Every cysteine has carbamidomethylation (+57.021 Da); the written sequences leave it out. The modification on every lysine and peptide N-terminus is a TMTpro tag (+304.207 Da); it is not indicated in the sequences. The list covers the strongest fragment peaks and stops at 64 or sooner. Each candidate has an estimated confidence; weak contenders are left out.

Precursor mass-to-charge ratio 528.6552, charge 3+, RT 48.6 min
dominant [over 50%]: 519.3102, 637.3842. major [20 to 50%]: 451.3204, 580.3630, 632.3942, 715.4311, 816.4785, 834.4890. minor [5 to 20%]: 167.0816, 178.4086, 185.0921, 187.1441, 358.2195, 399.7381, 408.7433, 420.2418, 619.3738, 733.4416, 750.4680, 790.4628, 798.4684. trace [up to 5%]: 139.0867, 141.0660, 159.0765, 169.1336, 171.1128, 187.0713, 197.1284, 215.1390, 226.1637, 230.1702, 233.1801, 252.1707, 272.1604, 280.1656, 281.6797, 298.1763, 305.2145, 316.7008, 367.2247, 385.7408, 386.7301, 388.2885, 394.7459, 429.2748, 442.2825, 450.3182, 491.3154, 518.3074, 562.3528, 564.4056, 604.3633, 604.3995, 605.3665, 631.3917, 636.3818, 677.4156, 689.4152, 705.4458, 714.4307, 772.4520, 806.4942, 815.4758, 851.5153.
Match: DVLTTIGEK [very strong, 99%]
Formula: C58[13C]14H124N12[15N]4O22; Monoisotopic mass: 1582.9427 Da; Intensity explained: 76%; Backbone bonds with an ion: 8 of 8; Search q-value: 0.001; Source protein: T-complex protein 11-like protein 1 (TCP11L1, Q9NUJ3); Protein positions: 391-399; Observed mass: 1582.944 Da
Fragment annotation:
159.0765,internal GE-CO
171.1128,internal IG
187.0713,internal GE
187.1441,internal LT-CO
197.1284,internal LT-H2O
215.1390,internal LT
226.1637,y1++
272.1604,internal TIG
281.6797,y2-H2O++
305.2145,whole tag
367.2247,y4-NH3++
420.2418,b1
451.3204,y1
491.3154,a2
519.3102,b2
562.3528,y2-H2O
580.3630,y2
604.3995,a3
619.3738,y3-H2O
632.3942,b3
637.3842,y3
705.4458,a4
715.4311,b4-H2O
733.4416,b4
750.4680,y4
806.4942,a5
816.4785,b5-H2O
834.4890,b5
851.5153,y5

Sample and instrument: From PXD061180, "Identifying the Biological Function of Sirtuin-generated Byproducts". Origin (species): Homo sapiens. Recorded for this sample: strain: HCT116; material: cell lysate; extract: soluble fraction after 48-58 °C heat gradient; multiplexed treatments: water control, O-acetyl-ADP-ribose, ADP-ribose, nicotinamide, NAD, AMP (1 mM each). The protein sample was treated with trypsin for digestion. The mass spectrometer used was Orbitrap Fusion Lumos, with HCD as the fragmentation method.